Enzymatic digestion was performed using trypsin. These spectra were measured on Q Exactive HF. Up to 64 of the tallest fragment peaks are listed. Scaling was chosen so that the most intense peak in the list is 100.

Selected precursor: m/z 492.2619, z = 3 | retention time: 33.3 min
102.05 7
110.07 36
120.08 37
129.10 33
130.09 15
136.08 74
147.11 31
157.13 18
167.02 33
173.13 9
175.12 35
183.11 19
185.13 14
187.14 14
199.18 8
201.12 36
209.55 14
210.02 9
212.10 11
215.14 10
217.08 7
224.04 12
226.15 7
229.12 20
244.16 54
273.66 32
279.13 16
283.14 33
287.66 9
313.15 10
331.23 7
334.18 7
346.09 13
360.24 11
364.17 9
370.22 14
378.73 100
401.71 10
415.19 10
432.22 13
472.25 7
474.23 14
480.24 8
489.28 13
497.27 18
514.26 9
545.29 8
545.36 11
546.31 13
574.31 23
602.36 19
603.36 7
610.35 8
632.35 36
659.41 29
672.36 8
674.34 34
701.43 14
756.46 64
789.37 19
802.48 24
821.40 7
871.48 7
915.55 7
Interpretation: LTDDDLTVIEGKR
Confidence in the match: 90%
Could also be: none
Molecular formula: C62H107N17O24; Calculated mass: 1473.7675 Da; Bonds covered: 8 of 12; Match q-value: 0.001; Neutral mass: 1473.764 Da
What each peak is:
102.05 7 imm. E
110.07 36 ?
120.08 37 ?
129.10 33 ?
130.09 15 ?
136.08 74 ?
147.11 31 ?
157.13 18 ?
167.02 33 ?
173.13 9 ?
175.12 35 y1
183.11 19 ?
185.13 14 ?
187.14 14 a2
199.18 8 ?
201.12 36 ?
209.55 14 ?
210.02 9 ?
212.10 11 ?
215.14 10 b2
217.08 7 ?
224.04 12 ?
226.15 7 ?
229.12 20 ?
244.16 54 ?
273.66 32 ?
279.13 16 ?
283.14 33 ?
287.66 9 ?
313.15 10 ?
331.23 7 ?
334.18 7 ?
346.09 13 ?
360.24 11 y3
364.17 9 ?
370.22 14 ?
378.73 100 ?
401.71 10 ?
415.19 10 ?
432.22 13 ?
472.25 7 y4-NH3
474.23 14 ?
480.24 8 ?
489.28 13 y4
497.27 18 ?
514.26 9 ?
545.29 8 ?
545.36 11 ?
546.31 13 ?
574.31 23 ?
602.36 19 y5
603.36 7 ?
610.35 8 ?
632.35 36 ?
659.41 29 ?
672.36 8 ?
674.34 34 ?
701.43 14 y6
756.46 64 ?
789.37 19 ?
802.48 24 y7
821.40 7 ?
871.48 7 ?
915.55 7 y8
Likely also present: LDPNTLAIK (2+, m/z 492.79): 147.11 (y1), 229.12 (b2), 331.23 (y3), 545.36 (y5), 659.41 (y6), 756.46 (y7)